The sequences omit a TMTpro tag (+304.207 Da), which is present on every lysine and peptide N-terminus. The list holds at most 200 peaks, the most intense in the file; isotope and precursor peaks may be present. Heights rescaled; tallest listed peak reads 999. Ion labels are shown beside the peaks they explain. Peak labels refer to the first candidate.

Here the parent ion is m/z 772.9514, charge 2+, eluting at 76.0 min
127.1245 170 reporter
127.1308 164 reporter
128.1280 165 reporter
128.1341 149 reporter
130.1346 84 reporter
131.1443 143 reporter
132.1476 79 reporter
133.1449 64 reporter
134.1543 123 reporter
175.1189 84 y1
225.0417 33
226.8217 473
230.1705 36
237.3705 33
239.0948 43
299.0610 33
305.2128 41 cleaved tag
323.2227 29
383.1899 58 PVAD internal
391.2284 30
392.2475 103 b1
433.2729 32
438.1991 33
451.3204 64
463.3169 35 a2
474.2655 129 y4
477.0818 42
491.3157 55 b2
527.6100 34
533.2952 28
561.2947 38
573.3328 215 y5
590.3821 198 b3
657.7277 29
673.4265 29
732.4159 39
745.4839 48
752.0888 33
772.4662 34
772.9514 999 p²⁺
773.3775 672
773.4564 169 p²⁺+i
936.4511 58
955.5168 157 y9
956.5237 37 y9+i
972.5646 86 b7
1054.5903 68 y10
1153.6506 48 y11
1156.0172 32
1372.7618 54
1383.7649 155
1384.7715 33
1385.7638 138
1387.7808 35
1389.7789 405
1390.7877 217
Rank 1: SVVPVADVLQ[+0.9840]GR
Posterior probability: 95%
Mods: deamidation on Q10
Intensity explained: 55%
Cleavages seen: 6 of 11
Measured neutral mass: 1543.888 Da
Order not fixed by the main ion series: P4-D7, L9-G11

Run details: The protease here was trypsin. Data were collected on Orbitrap Fusion Lumos.